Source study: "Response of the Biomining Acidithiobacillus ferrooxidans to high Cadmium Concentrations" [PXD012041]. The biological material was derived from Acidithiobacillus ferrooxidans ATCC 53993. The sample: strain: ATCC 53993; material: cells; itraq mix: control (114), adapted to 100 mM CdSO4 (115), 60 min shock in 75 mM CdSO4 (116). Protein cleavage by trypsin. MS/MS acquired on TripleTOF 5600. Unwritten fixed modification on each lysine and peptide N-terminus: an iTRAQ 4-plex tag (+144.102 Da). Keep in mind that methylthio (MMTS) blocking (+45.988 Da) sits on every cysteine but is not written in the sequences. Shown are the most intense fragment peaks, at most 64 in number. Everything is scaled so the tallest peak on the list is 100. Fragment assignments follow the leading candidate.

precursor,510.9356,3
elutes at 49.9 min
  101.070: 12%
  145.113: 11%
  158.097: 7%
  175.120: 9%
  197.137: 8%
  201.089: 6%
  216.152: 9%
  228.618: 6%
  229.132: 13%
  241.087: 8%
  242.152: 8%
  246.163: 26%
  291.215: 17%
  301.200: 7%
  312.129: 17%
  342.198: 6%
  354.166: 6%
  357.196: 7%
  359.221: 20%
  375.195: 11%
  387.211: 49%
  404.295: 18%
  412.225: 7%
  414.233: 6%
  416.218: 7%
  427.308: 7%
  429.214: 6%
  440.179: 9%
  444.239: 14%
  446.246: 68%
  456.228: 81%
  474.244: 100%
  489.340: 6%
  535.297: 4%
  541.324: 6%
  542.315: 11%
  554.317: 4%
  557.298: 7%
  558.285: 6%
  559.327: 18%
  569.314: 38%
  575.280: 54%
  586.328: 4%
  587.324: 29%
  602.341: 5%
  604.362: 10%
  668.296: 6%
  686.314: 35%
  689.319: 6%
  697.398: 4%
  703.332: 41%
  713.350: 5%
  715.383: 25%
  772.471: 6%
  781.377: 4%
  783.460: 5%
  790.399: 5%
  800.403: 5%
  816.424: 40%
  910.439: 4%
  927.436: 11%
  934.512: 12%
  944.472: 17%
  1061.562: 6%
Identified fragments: imm(Q) 101.070, y1 175.120, int(EA) 201.089, y2-NH3 229.132, int(LQ) 242.152, a3 359.221, y3 375.195, b3 387.211, y4-NH3 429.214, a4 446.246, b4-H2O 456.228, b4 474.244, b5-H2O 569.314, y5 575.280, b5 587.324, y6-NH3 686.314, y6 703.332, b6 715.383, y7 816.424, y8-NH3 927.436, y8 944.472
Candidates, best first:
1) AGNSLQLQEAEAR (99%)
Modifications: only the fixed ones | Explained intensity: 66% | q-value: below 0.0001 | Order taken from the database: A1-N3, E9-A10, E11-A12